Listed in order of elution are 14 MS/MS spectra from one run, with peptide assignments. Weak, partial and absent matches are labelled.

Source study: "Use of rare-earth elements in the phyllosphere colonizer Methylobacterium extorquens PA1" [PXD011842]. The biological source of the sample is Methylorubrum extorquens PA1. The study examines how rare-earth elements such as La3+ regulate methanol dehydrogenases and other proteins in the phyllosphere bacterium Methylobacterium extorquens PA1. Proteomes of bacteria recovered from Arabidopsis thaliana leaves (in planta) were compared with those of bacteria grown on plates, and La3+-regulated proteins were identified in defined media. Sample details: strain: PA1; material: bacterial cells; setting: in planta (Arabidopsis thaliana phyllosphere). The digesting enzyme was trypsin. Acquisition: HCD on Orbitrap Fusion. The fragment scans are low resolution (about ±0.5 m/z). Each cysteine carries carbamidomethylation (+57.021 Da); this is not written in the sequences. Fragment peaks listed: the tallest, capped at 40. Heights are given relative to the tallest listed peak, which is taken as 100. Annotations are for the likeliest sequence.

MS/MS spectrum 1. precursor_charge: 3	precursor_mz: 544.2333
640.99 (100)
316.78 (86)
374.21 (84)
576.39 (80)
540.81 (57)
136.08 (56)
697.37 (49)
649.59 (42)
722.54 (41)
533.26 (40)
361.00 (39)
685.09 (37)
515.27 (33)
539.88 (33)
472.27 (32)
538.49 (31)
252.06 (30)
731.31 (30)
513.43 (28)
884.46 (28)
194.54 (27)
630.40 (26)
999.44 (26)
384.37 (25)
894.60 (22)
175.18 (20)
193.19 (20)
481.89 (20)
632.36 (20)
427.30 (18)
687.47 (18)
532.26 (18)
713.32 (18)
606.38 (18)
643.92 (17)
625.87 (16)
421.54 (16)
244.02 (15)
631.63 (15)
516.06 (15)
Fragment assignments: [(175.18, "y1"), (194.54, "y3^2"), (252.06, "y4^2"), (632.36, "y5"), (316.78, "y5^2"), (374.21, "y6^2"), (513.43, "y8^2"), (606.38, "b6"), (884.46, "b8"), (999.44, "b9"), (193.19, "a2"), (538.49, "prec-H2O^3"), (136.08, "imm(Y)")]
Likeliest peptide: GYGGRDYDDEDRGR
Estimated confidence: very likely
PTMs: none | Protein: Uncharacterized protein (BK022_08540, A0A1S1P1Z0)

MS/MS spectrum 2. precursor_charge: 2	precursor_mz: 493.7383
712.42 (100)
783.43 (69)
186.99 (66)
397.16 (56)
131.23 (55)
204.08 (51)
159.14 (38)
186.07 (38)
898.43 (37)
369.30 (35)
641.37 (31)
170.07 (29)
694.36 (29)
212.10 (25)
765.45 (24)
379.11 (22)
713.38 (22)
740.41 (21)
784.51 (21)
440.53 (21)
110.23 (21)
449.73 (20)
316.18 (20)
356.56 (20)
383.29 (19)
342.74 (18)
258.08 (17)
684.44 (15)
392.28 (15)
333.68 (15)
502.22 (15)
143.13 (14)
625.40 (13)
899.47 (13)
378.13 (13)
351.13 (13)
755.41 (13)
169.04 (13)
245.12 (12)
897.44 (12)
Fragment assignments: [(204.08, "y2"), (899.47, "y9"), (159.14, "b2"), (397.16, "b4"), (641.37, "b6"), (712.42, "b7"), (783.43, "b8"), (392.28, "b8^2"), (897.44, "b9"), (186.07, "y2-H2O"), (258.08, "y3-NH3"), (694.36, "b7-H2O"), (765.45, "b8-H2O"), (131.23, "a2"), (684.44, "a7"), (755.41, "a8"), (110.23, "imm(H)"), (713.38, "b7 iso1"), (784.51, "b8 iso1")]
Likeliest peptide: SATHPFAANA
Estimated confidence: near certain
PTMs: none | Protein: 5,6,7,8-tetrahydromethanopterin hydro-lyase (Mchl_2169, B7KXE2)

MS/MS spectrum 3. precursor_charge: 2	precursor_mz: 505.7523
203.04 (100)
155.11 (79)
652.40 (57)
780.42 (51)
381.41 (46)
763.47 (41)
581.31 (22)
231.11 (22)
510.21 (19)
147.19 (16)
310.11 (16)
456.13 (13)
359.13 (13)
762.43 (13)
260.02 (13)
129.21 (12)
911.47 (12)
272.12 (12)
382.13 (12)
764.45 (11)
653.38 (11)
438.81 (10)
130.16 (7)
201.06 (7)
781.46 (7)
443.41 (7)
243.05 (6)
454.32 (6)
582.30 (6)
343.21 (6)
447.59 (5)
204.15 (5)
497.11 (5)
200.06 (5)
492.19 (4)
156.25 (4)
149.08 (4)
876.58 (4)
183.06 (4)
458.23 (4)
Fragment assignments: [(147.19, "y1"), (310.11, "y2"), (381.41, "y3"), (510.21, "y4"), (581.31, "y5"), (652.40, "y6"), (780.42, "y7"), (911.47, "y8"), (456.13, "y8^2"), (231.11, "b2"), (359.13, "b3"), (129.21, "y1-H2O"), (492.19, "y4-H2O"), (762.43, "y7-H2O"), (203.04, "a2"), (582.30, "y5 iso1"), (653.38, "y6 iso1"), (781.46, "y7 iso1")]
Likeliest peptide: VMQAAEAYK
Estimated confidence: near certain
PTMs: none

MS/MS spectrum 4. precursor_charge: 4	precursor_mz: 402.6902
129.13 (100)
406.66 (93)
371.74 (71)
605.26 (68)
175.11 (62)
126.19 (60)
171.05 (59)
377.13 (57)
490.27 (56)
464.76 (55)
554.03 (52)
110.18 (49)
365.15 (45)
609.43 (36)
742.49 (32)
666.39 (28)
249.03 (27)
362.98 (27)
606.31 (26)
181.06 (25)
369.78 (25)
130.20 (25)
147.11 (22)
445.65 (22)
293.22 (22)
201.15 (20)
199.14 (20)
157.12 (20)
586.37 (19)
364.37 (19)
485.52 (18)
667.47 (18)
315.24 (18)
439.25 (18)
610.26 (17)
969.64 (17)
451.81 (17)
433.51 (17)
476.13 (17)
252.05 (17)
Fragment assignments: [(175.11, "y1"), (377.13, "y3"), (490.27, "y4"), (605.26, "y5"), (742.49, "y6"), (371.74, "y6^2"), (485.52, "y8^2"), (554.03, "y9^2"), (369.78, "y9^3"), (445.65, "y11^3"), (464.76, "y12^3"), (157.12, "y1-H2O"), (199.14, "b2-H2O"), (110.18, "imm(H)"), (606.31, "y5 iso1")]
Likeliest peptide: ESGVEHNLHDISDR
Estimated confidence: near certain
PTMs: none

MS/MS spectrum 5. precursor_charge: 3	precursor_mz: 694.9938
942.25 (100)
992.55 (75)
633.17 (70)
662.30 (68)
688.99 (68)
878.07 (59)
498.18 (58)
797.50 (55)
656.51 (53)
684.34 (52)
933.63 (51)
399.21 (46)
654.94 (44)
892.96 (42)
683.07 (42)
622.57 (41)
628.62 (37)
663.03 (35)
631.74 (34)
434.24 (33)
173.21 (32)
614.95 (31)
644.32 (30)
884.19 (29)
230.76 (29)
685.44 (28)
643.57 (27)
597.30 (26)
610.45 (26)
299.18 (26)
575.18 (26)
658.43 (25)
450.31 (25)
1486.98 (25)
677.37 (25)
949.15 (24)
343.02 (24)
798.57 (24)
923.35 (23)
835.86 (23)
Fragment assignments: [(498.18, "y4"), (684.34, "y6"), (797.50, "y7"), (399.21, "y7^2"), (878.07, "y15^2"), (942.25, "y16^2"), (628.62, "y16^3"), (992.55, "y17^2"), (662.30, "y17^3"), (643.57, "b11^2"), (575.18, "b15^3"), (597.30, "y11-H2O^2"), (173.21, "a2"), (688.99, "prec-H2O^3"), (685.44, "y6 iso1"), (798.57, "y7 iso1")]
Likeliest peptide: VTQEEEREGLDIADHGER
Estimated confidence: very likely
PTMs: none | Protein: Ammonium transporter (amtB, A0A1P8QV61)

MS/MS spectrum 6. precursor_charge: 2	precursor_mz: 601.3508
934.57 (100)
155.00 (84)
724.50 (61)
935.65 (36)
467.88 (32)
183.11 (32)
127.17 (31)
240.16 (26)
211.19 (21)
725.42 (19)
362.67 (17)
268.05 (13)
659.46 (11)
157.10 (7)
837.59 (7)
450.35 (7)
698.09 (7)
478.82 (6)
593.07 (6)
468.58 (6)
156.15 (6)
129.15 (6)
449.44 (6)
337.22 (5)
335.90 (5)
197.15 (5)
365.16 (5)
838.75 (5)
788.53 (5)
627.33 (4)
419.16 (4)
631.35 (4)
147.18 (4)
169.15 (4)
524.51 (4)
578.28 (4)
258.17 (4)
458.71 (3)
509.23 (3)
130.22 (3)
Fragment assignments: [(147.18, "y1"), (627.33, "y5"), (724.50, "y6"), (362.67, "y6^2"), (837.59, "y7"), (934.57, "y8"), (467.88, "y8^2"), (524.51, "y9^2"), (155.00, "b2"), (268.05, "b3"), (365.16, "b4"), (129.15, "y1-H2O"), (258.17, "y2-H2O"), (509.23, "y4-NH3"), (659.46, "b7-NH3"), (127.17, "a2"), (240.16, "a3"), (337.22, "a4"), (450.35, "a5"), (725.42, "y6 iso1"), (838.75, "y7 iso1"), (935.65, "y8 iso1")]
Likeliest peptide: GPIPLPTHIEK
Estimated confidence: near certain
PTMs: none | Protein: Small ribosomal subunit protein uS10 (rpsJ, A9W4Q0)

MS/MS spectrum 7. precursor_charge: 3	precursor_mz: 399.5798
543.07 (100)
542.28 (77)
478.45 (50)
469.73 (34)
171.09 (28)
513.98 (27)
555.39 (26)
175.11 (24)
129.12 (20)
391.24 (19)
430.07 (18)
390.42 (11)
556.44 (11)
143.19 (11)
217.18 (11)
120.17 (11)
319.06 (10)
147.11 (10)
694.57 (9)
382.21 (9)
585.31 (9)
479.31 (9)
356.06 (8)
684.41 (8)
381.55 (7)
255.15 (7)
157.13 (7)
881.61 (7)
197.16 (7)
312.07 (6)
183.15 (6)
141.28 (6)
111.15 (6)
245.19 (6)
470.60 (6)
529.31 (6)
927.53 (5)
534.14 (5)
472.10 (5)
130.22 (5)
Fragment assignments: [(175.11, "y1"), (555.39, "y5"), (356.06, "y6^2"), (430.07, "y7^2"), (478.45, "y8^2"), (513.98, "y9^2"), (542.28, "y10^2"), (171.09, "b2"), (157.13, "y1-H2O"), (143.19, "a2"), (120.17, "imm(F)"), (556.44, "y5 iso1")]
Likeliest peptide: IGAPFRPLVAR
Estimated confidence: near certain
PTMs: none

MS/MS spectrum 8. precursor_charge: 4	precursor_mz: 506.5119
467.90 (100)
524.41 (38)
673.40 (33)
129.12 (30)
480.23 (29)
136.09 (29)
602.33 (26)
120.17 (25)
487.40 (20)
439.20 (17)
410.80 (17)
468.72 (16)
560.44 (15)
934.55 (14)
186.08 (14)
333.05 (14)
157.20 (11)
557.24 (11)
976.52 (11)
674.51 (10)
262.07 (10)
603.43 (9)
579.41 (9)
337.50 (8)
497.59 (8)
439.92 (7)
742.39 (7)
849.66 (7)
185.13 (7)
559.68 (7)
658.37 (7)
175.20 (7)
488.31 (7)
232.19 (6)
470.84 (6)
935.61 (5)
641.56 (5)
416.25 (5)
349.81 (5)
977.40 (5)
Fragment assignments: [(175.20, "y1"), (416.25, "y3"), (487.40, "y4"), (602.33, "y5"), (673.40, "y6"), (337.50, "y6^2"), (410.80, "y7^2"), (439.20, "y8^2"), (934.55, "y9"), (467.90, "y9^2"), (524.41, "y10^2"), (641.56, "y12^2"), (186.08, "b2"), (742.39, "b7"), (976.52, "b9"), (157.20, "y1-H2O"), (120.17, "imm(F)"), (136.09, "imm(Y)"), (488.31, "y4 iso1"), (603.43, "y5 iso1"), (674.51, "y6 iso1"), (935.61, "y9 iso1"), (977.40, "b9 iso1")]
Likeliest peptide: GKPTQDDYALGGFADALKR
Estimated confidence: near certain
PTMs: none

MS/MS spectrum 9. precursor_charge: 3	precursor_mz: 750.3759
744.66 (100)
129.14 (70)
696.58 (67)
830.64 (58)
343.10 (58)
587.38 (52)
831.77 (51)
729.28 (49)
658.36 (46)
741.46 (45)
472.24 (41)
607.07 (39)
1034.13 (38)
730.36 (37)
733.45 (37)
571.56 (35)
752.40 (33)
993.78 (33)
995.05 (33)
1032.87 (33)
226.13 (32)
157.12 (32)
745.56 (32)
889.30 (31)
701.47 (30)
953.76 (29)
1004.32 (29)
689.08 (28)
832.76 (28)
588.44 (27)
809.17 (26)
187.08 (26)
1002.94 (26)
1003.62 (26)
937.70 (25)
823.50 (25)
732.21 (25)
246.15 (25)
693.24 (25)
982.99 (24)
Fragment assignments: [(246.15, "y2"), (658.36, "y6"), (729.28, "y7"), (830.64, "y8"), (889.30, "y16^2"), (1003.62, "y18^2"), (472.24, "b4"), (1002.94, "b18^2"), (129.14, "y1-H2O"), (226.13, "b2-H2O"), (701.47, "b12-H2O^2"), (587.38, "y5 or b5"), (993.78, "y9 or b18-H2O^2"), (744.66, "prec-H2O^3")]
Likeliest peptide: KDIDDFKSGYSYTAAPMIVK
Estimated confidence: very likely
PTMs: none

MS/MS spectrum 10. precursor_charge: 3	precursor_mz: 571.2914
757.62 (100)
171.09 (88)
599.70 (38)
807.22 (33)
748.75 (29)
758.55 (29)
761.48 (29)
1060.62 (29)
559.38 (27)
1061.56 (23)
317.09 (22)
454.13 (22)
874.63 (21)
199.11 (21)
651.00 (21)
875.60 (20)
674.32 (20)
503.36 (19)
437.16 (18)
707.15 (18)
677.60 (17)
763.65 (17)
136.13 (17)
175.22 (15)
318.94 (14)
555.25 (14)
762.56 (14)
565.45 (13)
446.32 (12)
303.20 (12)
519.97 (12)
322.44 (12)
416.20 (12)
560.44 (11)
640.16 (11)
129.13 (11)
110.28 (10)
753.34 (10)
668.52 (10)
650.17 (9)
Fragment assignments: [(175.22, "y1"), (317.09, "y3"), (446.32, "y4"), (559.38, "y5"), (674.32, "y6"), (761.48, "y7"), (874.63, "y8"), (1060.62, "y9"), (599.70, "y10^2"), (677.60, "y12^2"), (757.62, "y13^2"), (807.22, "y14^2"), (199.11, "b2"), (416.20, "b4"), (519.97, "b9^2"), (668.52, "y12-H2O^2"), (171.09, "a2"), (565.45, "prec-H2O^3"), (110.28, "imm(H)"), (560.44, "y5 iso1"), (762.56, "y7 iso1"), (1061.56, "y9 iso1")]
Likeliest peptide: VVCGVHWLSDIEAAR
Estimated confidence: near certain
PTMs: only the fixed ones

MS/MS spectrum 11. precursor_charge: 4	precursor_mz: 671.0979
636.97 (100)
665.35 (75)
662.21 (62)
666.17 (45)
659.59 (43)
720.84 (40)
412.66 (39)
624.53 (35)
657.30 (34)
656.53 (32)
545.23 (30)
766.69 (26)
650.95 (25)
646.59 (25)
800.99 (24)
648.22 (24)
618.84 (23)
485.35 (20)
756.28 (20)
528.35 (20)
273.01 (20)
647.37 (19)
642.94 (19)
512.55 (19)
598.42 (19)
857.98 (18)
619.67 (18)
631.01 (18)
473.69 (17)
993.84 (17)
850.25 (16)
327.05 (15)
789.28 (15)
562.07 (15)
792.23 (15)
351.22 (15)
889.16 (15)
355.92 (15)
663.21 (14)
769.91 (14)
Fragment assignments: [(646.59, "y13^2"), (720.84, "y14^2"), (662.21, "y19^3"), (273.01, "b3"), (485.35, "b5 or b10^2")]
Likeliest peptide: TGNLVVISGQICFGPDGTLDPAHKGK
Estimated confidence: very likely
PTMs: only the fixed ones | Protein: Endoribonuclease L-PSP (BK022_25960, A0A1S1P1T9)

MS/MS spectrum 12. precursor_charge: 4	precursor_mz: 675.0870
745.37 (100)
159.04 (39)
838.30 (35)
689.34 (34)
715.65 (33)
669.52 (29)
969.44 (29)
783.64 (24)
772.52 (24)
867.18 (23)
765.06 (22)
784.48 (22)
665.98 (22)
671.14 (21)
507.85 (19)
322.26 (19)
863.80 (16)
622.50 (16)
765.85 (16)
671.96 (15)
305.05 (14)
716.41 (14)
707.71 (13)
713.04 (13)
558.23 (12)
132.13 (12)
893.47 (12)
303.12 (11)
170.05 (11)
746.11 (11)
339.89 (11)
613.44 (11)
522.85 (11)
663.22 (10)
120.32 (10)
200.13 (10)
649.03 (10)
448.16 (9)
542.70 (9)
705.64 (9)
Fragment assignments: [(558.23, "y4"), (772.52, "y6"), (507.85, "y9^2"), (622.50, "y11^2"), (715.65, "y13^2"), (765.06, "y14^2"), (838.30, "y15^2"), (867.18, "y16^2"), (969.44, "y18^2"), (689.34, "y19^3"), (713.04, "y20^3"), (745.37, "y21^3"), (783.64, "y22^3"), (669.52, "b12-H2O^2"), (322.26, "a2"), (120.32, "imm(F)"), (159.04, "imm(W)")]
Likeliest peptide: WYDPAKGFGFVSVNDGGKDVFVHR
Estimated confidence: near certain
PTMs: none

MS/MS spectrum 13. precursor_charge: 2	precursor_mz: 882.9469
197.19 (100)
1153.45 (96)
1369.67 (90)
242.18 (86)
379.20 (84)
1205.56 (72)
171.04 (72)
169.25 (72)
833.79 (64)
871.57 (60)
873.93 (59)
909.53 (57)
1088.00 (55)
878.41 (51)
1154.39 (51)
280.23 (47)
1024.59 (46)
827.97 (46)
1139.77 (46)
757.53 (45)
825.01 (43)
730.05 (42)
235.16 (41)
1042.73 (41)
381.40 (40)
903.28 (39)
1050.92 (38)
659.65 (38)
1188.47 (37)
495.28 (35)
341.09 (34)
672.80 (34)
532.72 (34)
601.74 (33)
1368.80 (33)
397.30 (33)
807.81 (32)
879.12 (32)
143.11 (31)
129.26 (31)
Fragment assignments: [(381.40, "y3"), (1042.73, "y10"), (1205.56, "y11"), (1368.80, "y12"), (833.79, "y15^2"), (197.19, "b2"), (397.30, "b4"), (129.26, "y1-H2O"), (169.25, "a2"), (873.93, "prec-H2O^2")]
Likeliest peptide: VPVTYYASFADGLFSK
Estimated confidence: very likely
PTMs: none | Protein: Ubiquinol oxidase polypeptide II (cyoA, A0A2N9AK02)

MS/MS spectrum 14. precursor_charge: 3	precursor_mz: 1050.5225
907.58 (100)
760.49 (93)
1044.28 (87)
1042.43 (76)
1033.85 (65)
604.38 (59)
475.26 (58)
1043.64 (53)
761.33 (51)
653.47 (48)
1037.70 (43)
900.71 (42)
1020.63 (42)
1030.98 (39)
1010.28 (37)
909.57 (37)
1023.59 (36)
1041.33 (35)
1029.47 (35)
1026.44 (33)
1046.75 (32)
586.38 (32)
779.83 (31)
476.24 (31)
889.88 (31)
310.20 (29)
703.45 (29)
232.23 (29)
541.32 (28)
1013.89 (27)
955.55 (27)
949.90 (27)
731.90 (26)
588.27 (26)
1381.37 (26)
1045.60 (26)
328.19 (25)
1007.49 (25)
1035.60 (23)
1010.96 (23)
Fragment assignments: [(232.23, "y2"), (475.26, "y5"), (604.38, "y6"), (703.45, "y7"), (760.49, "y8"), (907.58, "y9"), (1020.63, "y10"), (541.32, "b6-H2O"), (761.33, "y8 iso1")]
Likeliest peptide: ASGPFVVINAATITPETMEAELFGVEGGEGR
Estimated confidence: toss-up